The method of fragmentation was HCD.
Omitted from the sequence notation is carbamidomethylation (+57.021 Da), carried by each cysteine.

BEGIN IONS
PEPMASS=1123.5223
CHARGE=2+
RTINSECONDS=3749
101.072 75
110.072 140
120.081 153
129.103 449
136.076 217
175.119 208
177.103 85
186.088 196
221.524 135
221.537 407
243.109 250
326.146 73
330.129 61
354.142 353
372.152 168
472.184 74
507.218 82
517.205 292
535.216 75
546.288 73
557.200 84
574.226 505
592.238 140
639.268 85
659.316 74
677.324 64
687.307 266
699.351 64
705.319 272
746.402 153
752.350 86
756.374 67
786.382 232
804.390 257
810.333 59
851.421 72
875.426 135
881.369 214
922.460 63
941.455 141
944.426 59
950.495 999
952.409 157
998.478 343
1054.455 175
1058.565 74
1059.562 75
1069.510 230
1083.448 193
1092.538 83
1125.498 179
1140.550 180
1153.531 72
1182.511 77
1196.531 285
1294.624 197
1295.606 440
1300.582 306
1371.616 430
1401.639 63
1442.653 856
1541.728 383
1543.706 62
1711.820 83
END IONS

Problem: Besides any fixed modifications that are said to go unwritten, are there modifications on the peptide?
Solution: None.

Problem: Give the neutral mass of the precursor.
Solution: 2245.030 Da, found by subtracting 1.00728 from the m/z and multiplying the difference by 2.

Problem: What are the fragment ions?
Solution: immonium Q at 101.072 | immonium H at 110.072 | immonium Y at 136.076 | int. GQ at 186.088 | int. GGQ at 243.109 | b4-H2O+ at 354.142 | b4+ at 372.152 | a5+ at 507.218 | b5-H2O+ at 517.205 | b5+ at 535.216 | b6-H2O+ at 574.226 | b6+ at 592.238 | a7+ at 677.324 | b7-H2O+ at 687.307 | y6+ at 699.351 | b7+ at 705.319 | y7+ at 756.374 | b8-H2O+ at 786.382 | b8+ at 804.390 | b9+ at 875.426 | y9+ at 941.455 | y10+ at 998.478 | y11+ at 1069.510 | y12+ at 1140.550 | y13+ at 1300.582 | y14+ at 1371.616 | y15+ at 1442.653 | y16+ at 1541.728 | y18+ at 1711.820

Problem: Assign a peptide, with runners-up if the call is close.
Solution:
1. EGGQYGLVAACAAGGQGHAMIVE - 99%

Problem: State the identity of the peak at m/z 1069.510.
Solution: m/z 1069.510 is labelled y11+, which refers to the last 11 residues (AGGQGHAMIVE), charge 1+.

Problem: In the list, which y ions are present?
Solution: y6, y7, y9, y10, y11, y12, y13, y14, y15, y16 and y18.

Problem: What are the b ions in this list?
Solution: b4, b5, b6, b7, b8 and b9.

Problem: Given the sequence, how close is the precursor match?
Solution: That is an error of +2.0 ppm, since the calculated m/z is 1123.5201.